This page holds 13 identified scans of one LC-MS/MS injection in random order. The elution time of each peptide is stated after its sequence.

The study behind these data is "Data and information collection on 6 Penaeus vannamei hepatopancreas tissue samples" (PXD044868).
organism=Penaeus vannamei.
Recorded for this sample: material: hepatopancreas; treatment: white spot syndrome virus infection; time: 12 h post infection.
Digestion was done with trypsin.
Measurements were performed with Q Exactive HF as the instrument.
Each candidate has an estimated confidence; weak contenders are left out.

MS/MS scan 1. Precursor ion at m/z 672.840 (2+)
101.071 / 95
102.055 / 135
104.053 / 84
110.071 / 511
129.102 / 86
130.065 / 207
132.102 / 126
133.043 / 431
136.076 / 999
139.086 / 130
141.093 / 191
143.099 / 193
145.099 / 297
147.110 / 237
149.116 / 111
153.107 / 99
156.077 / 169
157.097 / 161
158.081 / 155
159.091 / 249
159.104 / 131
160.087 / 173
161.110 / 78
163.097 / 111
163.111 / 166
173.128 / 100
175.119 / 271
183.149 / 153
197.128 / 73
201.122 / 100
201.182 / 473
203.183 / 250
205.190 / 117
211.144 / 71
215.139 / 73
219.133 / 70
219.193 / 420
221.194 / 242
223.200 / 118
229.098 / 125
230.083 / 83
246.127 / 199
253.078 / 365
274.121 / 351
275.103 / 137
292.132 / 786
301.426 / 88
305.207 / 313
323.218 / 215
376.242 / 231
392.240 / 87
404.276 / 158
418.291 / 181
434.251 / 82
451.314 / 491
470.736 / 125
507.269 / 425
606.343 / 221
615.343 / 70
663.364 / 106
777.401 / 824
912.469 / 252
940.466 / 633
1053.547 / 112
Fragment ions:
132.102 y1
292.132 y2
392.240 b1
507.269 b2
606.343 b3
663.364 b4
777.401 b5
940.466 b6
1053.547 b7
274.121 y2-H2O
912.469 a6
133.043 Imm-C(cam)
136.076 Imm-Y
Proposed sequence: (+304.21)-SDVGNYIC(+57.02)L (0.99)
Retention time: 47.9 min

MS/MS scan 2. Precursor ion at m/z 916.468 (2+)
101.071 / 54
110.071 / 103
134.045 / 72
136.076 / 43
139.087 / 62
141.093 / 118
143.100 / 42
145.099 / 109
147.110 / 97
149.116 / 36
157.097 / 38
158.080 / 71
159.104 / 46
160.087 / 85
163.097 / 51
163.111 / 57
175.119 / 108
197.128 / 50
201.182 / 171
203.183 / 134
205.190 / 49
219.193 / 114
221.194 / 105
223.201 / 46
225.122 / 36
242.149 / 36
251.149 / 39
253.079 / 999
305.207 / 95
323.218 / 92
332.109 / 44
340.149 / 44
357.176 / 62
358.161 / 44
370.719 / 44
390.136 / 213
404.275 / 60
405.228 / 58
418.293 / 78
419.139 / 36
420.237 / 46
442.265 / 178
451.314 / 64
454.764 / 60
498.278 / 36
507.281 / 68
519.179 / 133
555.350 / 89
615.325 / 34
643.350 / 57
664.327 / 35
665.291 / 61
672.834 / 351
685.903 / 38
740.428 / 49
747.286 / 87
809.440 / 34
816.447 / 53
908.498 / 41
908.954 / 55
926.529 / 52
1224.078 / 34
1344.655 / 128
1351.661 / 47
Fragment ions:
134.045 y1
442.265 b1
555.350 b2
740.428 b4
926.529 b6
507.281 b7 2+
615.325 b9 2+
1344.655 b10
672.834 b10 2+
357.176 y3-H2O
358.161 y3-NH3
809.440 b5-H2O
498.278 b7-H2O 2+
664.327 b10-NH3 2+
419.139 internal-SSED
101.071 Imm-Q
110.071 Imm-H
Proposed sequence: (+304.21)-HLGQSVSSEDIQLD (0.99)
Retention time: 35.9 min

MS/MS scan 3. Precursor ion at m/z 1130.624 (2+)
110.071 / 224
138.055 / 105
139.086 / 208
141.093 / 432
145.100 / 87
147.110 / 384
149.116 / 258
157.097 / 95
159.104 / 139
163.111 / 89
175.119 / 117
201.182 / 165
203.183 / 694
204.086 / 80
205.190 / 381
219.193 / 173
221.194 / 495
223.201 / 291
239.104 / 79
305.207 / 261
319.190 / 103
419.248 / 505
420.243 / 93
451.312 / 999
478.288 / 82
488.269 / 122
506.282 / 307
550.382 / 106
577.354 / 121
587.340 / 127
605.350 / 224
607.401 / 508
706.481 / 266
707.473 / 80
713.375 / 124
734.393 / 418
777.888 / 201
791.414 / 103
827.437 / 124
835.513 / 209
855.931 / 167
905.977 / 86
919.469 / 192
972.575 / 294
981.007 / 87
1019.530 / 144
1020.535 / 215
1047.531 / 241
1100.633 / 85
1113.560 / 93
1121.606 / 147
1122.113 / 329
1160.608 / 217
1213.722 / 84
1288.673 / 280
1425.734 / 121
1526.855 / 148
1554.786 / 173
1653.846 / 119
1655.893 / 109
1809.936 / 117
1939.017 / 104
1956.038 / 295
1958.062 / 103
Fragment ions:
451.312 y1
550.382 y2
607.401 y3
706.481 y4
835.513 y5
972.575 y6
1100.633 y7
1213.722 y8
1526.855 y11
1655.893 y12
419.248 b1
506.282 b2
605.350 b3
734.393 b4
791.414 b5
919.469 b6
1047.531 b7
1160.608 b8
1288.673 b9
1425.734 b10
713.375 b10 2+
1554.786 b11
777.888 b11 2+
1653.846 b12
827.437 b12 2+
855.931 b13 2+
1809.936 b14
488.269 b2-H2O
587.340 b3-H2O
478.288 a2
577.354 a3
1019.530 a7
1121.606 precursor-H2O 2+
1122.113 precursor-NH3 2+
157.097 internal-VG
110.071 Imm-H
Proposed sequence: (+304.21)-NSVEGQQLQHEVGVK(+304.21) (0.99)
Retention time: 29.6 min

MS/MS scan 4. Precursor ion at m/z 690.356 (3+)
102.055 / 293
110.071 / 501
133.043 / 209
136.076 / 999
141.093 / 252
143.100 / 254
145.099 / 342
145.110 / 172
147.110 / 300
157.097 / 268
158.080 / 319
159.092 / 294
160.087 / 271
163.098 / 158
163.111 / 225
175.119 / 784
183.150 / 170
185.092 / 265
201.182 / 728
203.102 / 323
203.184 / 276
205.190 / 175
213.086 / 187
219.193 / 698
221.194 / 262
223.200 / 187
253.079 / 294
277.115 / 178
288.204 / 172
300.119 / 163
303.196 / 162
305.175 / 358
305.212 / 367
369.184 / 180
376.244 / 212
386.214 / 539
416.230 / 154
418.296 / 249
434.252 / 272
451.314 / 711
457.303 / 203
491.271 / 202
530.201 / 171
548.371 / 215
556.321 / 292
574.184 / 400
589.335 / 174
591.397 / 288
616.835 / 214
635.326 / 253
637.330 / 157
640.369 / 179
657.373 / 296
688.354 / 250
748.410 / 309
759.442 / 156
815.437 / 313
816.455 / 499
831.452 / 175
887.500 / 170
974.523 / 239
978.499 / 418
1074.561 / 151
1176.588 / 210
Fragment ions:
175.119 y1
386.214 y3
556.321 y5
657.373 y6
815.437 y8
376.244 b1
491.271 b2
635.326 b4
748.410 b5
978.499 b7
369.184 y3-NH3
831.452 b6-H2O
102.055 Imm-E
305.212 intact tag
Proposed sequence: (+304.21)-ADSGLTEFESATGIPNR (0.99)
Retention time: 44.6 min

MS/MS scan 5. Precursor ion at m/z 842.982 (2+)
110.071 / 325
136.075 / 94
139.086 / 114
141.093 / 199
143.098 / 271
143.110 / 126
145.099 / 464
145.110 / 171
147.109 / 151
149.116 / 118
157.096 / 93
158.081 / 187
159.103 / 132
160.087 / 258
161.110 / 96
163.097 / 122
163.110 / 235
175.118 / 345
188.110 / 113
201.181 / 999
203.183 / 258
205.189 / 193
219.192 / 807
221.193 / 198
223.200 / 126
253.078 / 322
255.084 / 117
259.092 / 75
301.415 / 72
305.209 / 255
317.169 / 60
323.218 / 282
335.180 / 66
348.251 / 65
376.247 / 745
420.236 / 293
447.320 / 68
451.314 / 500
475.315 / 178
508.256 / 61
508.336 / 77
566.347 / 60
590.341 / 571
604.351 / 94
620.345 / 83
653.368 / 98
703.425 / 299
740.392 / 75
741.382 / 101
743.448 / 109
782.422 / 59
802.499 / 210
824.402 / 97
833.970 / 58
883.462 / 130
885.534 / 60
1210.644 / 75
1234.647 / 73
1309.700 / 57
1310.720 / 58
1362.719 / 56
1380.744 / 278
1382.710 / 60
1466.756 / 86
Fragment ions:
451.314 y1
566.347 y2
653.368 y3
782.422 y4
883.462 y5
1210.644 y8
1309.700 y9
376.247 b1
475.315 b2
590.341 b3
703.425 b4
802.499 b5
1234.647 b9
885.534 b6-H2O
348.251 a1
447.320 a2
833.970 precursor-H2O 2+
305.209 intact tag
Proposed sequence: (+304.21)-AVDLVTESDK(+304.21) (0.99)
Retention time: 36.2 min

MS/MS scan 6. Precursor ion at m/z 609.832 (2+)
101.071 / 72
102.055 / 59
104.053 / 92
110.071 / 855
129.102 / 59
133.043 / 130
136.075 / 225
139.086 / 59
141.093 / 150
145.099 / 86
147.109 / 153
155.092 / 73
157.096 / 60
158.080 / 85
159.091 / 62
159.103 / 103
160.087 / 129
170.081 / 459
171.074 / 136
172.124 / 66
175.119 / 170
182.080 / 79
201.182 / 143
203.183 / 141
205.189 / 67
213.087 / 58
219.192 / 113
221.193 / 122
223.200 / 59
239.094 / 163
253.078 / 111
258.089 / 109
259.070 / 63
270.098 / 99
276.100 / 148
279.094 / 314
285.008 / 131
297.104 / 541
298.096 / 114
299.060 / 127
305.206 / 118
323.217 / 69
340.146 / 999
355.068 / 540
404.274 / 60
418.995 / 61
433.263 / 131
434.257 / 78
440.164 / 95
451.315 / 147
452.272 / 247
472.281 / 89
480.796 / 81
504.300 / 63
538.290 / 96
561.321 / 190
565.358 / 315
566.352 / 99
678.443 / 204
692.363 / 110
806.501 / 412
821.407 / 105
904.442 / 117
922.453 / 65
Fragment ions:
276.100 y2
452.272 b1
565.358 b2
678.443 b3
806.501 b4
472.281 b5 2+
258.089 y2-H2O
101.071 Imm-Q
110.071 Imm-H
133.043 Imm-C(cam)
Proposed sequence: (+304.21)-FIIQHC(+57.02)P (0.95)
Retention time: 37.1 min

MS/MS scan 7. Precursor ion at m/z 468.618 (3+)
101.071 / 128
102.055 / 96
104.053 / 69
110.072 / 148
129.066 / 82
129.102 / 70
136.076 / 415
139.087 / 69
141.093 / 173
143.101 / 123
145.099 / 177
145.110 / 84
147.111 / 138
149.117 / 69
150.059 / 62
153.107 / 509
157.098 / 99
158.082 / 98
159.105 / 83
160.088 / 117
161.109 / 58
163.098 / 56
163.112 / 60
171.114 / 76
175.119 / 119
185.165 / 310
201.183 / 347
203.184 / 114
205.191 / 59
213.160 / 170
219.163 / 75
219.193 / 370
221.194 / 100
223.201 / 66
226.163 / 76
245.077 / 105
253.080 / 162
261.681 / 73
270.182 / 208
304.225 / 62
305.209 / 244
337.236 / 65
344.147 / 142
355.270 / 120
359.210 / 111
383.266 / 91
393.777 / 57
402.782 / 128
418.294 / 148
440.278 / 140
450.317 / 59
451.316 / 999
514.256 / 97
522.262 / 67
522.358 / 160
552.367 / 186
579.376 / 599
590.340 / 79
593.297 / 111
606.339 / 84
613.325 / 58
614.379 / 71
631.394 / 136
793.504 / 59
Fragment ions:
451.316 y1
226.163 y1 2+
522.358 y2
261.681 y2 2+
579.376 y3
213.160 b2
270.182 b3
383.266 b4
185.165 a2
355.270 a4
344.147 internal-VDE
102.055 Imm-E
Proposed sequence: VLGIVDEVGAK(+304.21) (0.99)
Retention time: 39.2 min

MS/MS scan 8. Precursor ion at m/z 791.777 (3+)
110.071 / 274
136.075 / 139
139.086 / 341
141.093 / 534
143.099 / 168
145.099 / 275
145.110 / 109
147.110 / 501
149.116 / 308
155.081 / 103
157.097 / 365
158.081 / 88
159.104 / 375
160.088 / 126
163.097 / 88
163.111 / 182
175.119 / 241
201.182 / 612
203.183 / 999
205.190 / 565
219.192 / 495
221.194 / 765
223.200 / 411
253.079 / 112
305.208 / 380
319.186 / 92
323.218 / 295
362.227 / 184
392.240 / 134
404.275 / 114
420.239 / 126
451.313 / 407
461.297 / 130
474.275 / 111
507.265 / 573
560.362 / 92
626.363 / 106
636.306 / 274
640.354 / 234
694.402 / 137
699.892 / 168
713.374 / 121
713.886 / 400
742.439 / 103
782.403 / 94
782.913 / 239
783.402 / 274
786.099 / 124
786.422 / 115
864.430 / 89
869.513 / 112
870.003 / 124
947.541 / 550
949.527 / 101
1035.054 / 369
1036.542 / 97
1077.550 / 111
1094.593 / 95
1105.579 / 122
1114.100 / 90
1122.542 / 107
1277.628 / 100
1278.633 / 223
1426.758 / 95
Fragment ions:
451.313 y1
694.402 y3
947.541 y6
474.275 y6 2+
1094.593 y7
869.513 y10 2+
392.240 b1
507.265 b2
636.306 b3
640.354 b6 2+
1426.758 b7
713.886 b7 2+
782.403 b9-NH3 2+
786.099 precursor-NH3 3+
305.208 intact tag
Proposed sequence: (+304.21)-SDEPNK(+304.21)FPGVNEK(+304.21) (0.99)
Retention time: 29.2 min

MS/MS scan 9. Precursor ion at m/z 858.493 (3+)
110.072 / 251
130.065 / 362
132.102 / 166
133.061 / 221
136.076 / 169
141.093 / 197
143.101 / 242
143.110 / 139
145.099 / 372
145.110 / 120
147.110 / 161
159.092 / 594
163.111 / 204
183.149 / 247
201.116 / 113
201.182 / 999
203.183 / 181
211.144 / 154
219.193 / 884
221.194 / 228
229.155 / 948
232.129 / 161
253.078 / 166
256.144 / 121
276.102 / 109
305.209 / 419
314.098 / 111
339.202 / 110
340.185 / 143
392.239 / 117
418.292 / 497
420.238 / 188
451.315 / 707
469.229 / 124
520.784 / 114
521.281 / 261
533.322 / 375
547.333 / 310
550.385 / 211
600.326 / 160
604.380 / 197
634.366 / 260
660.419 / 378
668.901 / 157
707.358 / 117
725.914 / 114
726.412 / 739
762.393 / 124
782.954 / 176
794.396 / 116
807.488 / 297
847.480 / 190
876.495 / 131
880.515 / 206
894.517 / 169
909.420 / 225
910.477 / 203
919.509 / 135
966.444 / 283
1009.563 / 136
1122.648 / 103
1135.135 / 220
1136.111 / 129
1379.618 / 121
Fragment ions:
451.315 y1
550.385 y2
880.515 y5
1009.563 y6
1122.648 y7
418.292 b1
533.322 b2
604.380 b5 2+
668.901 b6 2+
726.412 b7 2+
782.954 b8 2+
847.480 b9 2+
919.509 b11 2+
159.092 Imm-W
Proposed sequence: (+304.21)-LDK(+304.21)EIEDIEGSWVK(+304.21) (0.99)
Retention time: 53.4 min

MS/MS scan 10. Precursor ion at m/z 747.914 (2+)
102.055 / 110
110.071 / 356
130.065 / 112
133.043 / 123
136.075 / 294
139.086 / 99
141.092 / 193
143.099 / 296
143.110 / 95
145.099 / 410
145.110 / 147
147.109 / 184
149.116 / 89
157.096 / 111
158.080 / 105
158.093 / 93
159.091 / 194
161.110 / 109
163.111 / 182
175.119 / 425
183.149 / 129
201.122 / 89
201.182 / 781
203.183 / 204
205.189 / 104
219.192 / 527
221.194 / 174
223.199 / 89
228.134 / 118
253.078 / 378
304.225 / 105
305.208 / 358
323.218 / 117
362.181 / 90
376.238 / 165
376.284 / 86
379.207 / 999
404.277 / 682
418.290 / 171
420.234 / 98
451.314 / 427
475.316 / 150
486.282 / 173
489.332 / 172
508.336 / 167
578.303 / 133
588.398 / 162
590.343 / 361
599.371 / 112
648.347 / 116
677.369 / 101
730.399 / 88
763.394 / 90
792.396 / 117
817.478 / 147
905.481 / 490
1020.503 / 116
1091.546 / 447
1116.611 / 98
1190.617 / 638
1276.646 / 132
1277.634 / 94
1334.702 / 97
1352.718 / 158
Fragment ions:
175.119 y1
379.207 y3
792.396 y7
905.481 y8
1020.503 y9
1091.546 y10
404.277 b1
475.316 b2
590.343 b3
817.478 b5
1116.611 b8
158.093 y1-NH3
362.181 y3-NH3
376.284 a1
Proposed sequence: (+304.21)-VADINLADFGR (0.99)
Retention time: 50.0 min

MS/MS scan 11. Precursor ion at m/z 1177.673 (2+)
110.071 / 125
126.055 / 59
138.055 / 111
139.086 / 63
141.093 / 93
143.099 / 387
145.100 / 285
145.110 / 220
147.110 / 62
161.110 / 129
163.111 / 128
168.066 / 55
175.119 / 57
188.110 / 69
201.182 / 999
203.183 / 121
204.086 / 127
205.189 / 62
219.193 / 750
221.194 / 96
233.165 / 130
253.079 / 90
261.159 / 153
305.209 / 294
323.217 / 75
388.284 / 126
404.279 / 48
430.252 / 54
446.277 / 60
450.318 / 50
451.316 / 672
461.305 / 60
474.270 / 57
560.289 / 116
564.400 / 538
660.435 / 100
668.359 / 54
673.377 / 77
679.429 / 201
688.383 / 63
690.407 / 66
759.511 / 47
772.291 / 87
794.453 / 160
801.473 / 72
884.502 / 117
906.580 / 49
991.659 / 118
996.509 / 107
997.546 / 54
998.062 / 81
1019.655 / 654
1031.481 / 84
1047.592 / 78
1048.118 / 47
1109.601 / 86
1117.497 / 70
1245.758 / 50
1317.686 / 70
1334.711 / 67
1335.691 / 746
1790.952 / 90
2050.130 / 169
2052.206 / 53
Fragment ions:
451.316 y1
564.400 y2
679.429 y3
794.453 y4
996.509 y6
1109.601 y7
1335.691 y9
668.359 y9 2+
884.502 y10 2+
998.062 y13 2+
1047.592 y14 2+
261.159 b2
474.270 b5
1019.655 b7
1245.758 b9
1790.952 b14
1317.686 y9-H2O
233.165 a2
446.277 a5
991.659 a7
660.435 internal-GGLK(+304.21)
305.209 intact tag
Proposed sequence: IFVGGLK(+304.21)PELSDDDIK(+304.21) (0.99)
Retention time: 42.8 min

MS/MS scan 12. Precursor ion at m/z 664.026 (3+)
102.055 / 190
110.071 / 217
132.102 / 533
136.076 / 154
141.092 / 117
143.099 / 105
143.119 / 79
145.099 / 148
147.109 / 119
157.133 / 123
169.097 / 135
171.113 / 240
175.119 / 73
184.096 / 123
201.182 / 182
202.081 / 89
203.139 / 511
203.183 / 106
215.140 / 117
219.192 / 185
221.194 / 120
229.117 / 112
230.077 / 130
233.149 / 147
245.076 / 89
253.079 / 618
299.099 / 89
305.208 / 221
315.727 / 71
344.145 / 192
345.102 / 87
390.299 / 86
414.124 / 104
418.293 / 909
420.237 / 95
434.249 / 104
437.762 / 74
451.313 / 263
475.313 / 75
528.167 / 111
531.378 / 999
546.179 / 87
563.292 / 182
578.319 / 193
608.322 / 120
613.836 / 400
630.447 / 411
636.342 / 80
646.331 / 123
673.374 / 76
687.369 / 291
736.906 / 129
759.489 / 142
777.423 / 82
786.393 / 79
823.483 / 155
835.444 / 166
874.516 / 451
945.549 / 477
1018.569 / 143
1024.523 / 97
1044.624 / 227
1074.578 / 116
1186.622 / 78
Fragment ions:
132.102 y1
203.139 y2
418.293 b1
531.378 b2
630.447 b3
759.489 b4
874.516 b5
945.549 b6
1044.624 b7
390.299 a1
344.145 internal-VED
345.102 internal-NDD
102.055 Imm-E
Proposed sequence: (+304.21)-LIVEDAVNDDNSVVAL (0.99)
Retention time: 54.5 min

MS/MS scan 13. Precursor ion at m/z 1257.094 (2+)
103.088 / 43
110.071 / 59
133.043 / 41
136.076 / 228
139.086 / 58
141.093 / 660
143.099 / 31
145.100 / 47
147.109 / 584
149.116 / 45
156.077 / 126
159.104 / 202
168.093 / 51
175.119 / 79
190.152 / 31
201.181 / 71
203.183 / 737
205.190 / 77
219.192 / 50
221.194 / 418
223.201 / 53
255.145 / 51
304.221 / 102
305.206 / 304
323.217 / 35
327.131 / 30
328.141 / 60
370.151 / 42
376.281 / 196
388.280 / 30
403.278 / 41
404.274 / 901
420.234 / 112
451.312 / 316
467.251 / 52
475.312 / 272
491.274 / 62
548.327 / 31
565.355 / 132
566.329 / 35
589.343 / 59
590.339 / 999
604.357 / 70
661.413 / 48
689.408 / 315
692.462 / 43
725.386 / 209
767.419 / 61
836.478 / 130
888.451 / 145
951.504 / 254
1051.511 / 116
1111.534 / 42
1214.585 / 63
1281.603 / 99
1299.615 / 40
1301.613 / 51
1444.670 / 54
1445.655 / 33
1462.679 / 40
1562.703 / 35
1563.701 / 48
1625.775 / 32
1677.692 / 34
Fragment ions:
451.312 y1
565.355 y2
725.386 y3
888.451 y4
1051.511 y5
1214.585 y6
1301.613 y7
1562.703 y9
1677.692 y10
404.274 b1
475.312 b2
590.339 b3
689.408 b4
836.478 b5
951.504 b6
1111.534 b7
1299.615 b9
1462.679 b10
1625.775 b11
548.327 y2-NH3
1281.603 b9-H2O
1444.670 b10-H2O
376.281 a1
661.413 a4
327.131 internal-YY
133.043 Imm-C(cam)
136.076 Imm-Y
1563.701 y9 isotope
Proposed sequence: (+304.21)-VADVFDC(+57.02)TSYYYC(+57.02)NK(+304.21) (0.99)
Retention time: 49.1 min